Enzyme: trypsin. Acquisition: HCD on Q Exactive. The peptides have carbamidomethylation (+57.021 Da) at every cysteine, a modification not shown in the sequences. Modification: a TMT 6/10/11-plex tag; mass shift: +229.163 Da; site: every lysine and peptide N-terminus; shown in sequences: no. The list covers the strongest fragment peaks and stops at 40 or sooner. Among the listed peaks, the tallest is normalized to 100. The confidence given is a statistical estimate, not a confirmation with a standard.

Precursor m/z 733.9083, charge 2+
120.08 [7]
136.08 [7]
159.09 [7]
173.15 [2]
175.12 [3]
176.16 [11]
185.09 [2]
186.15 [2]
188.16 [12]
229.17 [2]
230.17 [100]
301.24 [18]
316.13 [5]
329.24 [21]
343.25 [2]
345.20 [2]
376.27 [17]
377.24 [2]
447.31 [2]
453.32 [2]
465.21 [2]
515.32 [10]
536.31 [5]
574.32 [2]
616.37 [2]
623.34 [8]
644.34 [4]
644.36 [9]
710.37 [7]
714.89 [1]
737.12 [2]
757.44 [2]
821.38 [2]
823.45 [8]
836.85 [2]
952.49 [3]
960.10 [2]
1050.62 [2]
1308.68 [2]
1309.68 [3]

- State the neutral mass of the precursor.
  Using (m/z − 1.00728) × 2, the mass is 1465.802 Da.

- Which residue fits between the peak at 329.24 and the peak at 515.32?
  Peak-to-peak difference 186.08; matches tryptophan (W), residue mass 186.08.

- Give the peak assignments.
  * 376.27 = y1
* 536.31 = y2
* 623.34 = y3
* 710.37 = y4
* 823.45 = y5
* 952.49 = y6
* 329.24 = b1
* 515.32 = b2
* 644.36 = b3
* 757.44 = b4
* 301.24 = a1
* 616.37 = a3
* 159.09 = W immonium
* 230.17 = intact tag

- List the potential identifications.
  VWELSSCK - 0.99

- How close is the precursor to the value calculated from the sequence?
  Theory gives m/z 733.9075; the error is then +1.1 ppm.